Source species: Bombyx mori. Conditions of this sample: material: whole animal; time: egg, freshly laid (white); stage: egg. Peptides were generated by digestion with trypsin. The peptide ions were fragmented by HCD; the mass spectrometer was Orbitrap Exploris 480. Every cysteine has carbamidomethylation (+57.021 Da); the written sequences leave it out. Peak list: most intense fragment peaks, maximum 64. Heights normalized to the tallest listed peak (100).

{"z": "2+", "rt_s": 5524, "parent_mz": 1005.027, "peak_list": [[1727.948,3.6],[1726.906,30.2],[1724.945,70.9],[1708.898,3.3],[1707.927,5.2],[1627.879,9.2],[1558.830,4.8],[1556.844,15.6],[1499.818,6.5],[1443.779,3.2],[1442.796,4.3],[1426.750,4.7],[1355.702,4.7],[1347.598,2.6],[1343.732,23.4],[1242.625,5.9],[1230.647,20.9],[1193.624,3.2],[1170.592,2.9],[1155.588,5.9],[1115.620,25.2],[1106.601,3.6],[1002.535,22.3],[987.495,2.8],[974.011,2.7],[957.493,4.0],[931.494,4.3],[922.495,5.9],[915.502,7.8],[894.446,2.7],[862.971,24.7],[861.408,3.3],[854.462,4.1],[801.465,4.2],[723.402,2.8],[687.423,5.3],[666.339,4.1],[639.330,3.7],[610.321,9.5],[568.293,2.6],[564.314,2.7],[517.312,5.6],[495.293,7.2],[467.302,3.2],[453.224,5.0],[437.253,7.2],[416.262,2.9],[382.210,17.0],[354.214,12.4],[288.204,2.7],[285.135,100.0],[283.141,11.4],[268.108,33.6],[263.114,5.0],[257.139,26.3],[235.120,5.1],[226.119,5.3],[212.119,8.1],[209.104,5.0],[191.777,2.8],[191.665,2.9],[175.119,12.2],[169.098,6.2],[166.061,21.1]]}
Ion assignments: {"169.098": "int(PA)", "175.119": "y1", "226.119": "int(PAG)", "235.120": "int(HP)", "257.139": "a2", "283.141": "int(PAGG)", "285.135": "b2", "288.204": "y2", "382.210": "int(PAGGV)", "416.262": "y3", "453.224": "b4", "495.293": "int(PAGGVL)", "517.312": "y4", "666.339": "b7", "687.423": "y6", "801.465": "y7", "854.462": "y17-NH3^2", "862.971": "y17^2", "894.446": "b9", "915.502": "y8", "922.495": "y18-H2O^2", "931.494": "y18^2", "1002.535": "y9", "1115.620": "y10", "1230.647": "y11", "1343.732": "y12", "1442.796": "y13", "1499.818": "y14", "1556.844": "y15", "1627.879": "y16", "1724.945": "y17"}
Suggested sequence: FHPAGGVLDLSNNGLTQLR (very likely, 90%)
Formula: C88H141N27O27
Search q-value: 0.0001
Residues the ladder does not order: G14-L15